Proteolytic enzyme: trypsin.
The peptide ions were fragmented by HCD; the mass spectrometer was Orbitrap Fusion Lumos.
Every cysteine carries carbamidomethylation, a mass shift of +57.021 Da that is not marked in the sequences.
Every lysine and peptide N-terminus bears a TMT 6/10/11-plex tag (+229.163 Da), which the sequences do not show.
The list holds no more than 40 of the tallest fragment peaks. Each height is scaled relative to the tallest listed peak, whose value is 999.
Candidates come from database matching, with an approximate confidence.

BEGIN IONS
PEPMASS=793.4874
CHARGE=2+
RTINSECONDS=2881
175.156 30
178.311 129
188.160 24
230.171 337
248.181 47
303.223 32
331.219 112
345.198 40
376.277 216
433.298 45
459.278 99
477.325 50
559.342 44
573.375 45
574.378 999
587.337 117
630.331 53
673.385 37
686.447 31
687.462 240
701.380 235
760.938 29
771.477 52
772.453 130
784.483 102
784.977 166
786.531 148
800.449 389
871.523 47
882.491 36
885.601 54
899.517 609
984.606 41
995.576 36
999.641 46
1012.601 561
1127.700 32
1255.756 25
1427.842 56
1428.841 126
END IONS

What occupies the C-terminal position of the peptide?
K, lysine.

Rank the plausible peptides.
TQQNVVIPTK (0.99)

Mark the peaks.
230.17 → whole tag
303.22 → a1
331.22 → b1
376.28 → y1
459.28 → b2
477.33 → y2
559.34 → a3
574.38 → y3
587.34 → b3
673.39 → a4
687.46 → y4
701.38 → b4
772.45 → a5
784.48 → p-H2O 2+
784.98 → p-NH3 2+
786.53 → y5
800.45 → b5
871.52 → a6
882.49 → b6-NH3
885.60 → y6
899.52 → b6
984.61 → a7
995.58 → b7-NH3
999.64 → y7
1012.60 → b7
1127.70 → y8
1255.76 → y9